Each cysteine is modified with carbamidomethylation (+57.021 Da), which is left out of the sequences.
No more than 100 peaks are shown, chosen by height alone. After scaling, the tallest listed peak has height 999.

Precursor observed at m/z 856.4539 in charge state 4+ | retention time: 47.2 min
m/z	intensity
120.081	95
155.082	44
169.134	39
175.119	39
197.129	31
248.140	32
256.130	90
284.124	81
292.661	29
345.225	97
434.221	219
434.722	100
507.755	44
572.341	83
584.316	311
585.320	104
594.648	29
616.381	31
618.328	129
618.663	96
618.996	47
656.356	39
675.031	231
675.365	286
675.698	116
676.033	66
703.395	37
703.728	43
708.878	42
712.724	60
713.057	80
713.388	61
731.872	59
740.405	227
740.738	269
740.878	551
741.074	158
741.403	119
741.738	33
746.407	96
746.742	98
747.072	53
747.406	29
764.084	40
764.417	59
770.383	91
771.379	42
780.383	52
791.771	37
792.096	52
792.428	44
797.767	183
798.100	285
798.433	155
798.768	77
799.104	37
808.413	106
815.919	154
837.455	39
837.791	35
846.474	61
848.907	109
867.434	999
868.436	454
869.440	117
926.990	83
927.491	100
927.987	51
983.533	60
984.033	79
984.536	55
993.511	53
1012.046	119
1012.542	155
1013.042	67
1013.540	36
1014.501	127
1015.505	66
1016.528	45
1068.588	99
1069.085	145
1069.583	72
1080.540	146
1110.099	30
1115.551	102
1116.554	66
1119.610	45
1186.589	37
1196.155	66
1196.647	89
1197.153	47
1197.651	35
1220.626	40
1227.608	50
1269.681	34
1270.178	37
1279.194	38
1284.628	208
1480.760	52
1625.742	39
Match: KTQTLPTSPAGAHGPHSLALGLTATFPGEPGASPR (almost certain)
Calculated monoisotopic mass: 3421.7743 Da | Intensity explained: 60% | Cleavages seen: 13 of 34 | Source protein: von Willebrand factor C and EGF domain-containing protein (VWCE, Q96DN2) | Precursor neutral mass: 3421.786 Da | Order not fixed by the main ion series: K1-L5, P6-L18, G28-E29, P30-P34
Peak annotations: 175.119 y1, 584.316 y6, 292.661 y6 2+, 770.383 y8, 867.434 y9, 434.221 y9 2+, 1014.501 y10, 507.755 y10 2+, 1115.551 y11, 1186.589 y12, 572.341 b5, 594.648 b18 3+, 926.990 b19 2+, 618.328 b19 3+, 983.533 b20 2+, 1012.046 b21 2+, 675.031 b21 3+, 1068.588 b22 2+, 712.724 b22 3+, 746.407 b23 3+, 1110.099 b23-H2O 2+, 1196.155 b25-H2O 2+, 1269.681 b26-H2O 2+, 155.082 int. GP, 256.130 int. SPA, 284.124 int. PGE, 120.081 imm(F), 434.722 y9 2+ isotope, 585.320 y6 isotope, 618.663 b19 3+ isotope, 618.996 b19 3+ 2nd isotope, 675.365 b21 3+ isotope, 675.698 b21 3+ 2nd isotope, 676.033 b21 3+ 3rd isotope, 713.057 b22 3+ isotope, 713.388 b22 3+ 2nd isotope, 746.742 b23 3+ isotope, 747.072 b23 3+ 2nd isotope, 747.406 b23 3+ 3rd isotope, 868.436 y9 isotope, 869.440 y9 2nd isotope, 927.491 b19 2+ isotope, 927.987 b19 2+ 2nd isotope, 984.033 b20 2+ isotope, 984.536 b20 2+ 2nd isotope, 1012.542 b21 2+ isotope, 1013.042 b21 2+ 2nd isotope, 1013.540 b21 2+ 3rd isotope, 1015.505 y10 isotope, 1069.085 b22 2+ isotope, 1069.583 b22 2+ 2nd isotope, 1116.554 y11 isotope, 1196.647 b25-H2O 2+ isotope, 1197.153 b25-H2O 2+ 2nd isotope, 1197.651 b25-H2O 2+ 3rd isotope, 1270.178 b26-H2O 2+ isotope

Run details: The sample was prepared from Homo sapiens. Fragmentation was done with HCD.